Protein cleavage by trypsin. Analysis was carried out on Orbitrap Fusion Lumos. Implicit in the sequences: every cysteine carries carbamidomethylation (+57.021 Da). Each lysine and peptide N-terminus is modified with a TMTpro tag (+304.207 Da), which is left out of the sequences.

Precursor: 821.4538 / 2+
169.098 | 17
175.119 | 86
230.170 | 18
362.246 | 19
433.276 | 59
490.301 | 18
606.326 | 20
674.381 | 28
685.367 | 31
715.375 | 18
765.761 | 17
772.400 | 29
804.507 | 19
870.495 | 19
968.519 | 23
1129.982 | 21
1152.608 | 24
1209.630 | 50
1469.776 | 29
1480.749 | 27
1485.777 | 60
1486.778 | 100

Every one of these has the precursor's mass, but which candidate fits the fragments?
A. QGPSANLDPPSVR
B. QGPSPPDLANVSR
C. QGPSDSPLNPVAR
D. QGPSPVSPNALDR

Choice D (QGPSPVSPNALDR). Compare the matched b and y ions: 7 for A, 7 for B, 7 for C and 10 for D.

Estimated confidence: 99%
Fragment annotation: [(175.119, "y1"), (685.367, "y6"), (772.400, "y7"), (968.519, "y9"), (1152.608, "y11"), (1209.630, "y12"), (433.276, "b1"), (490.301, "b2"), (674.381, "b4"), (870.495, "b6")]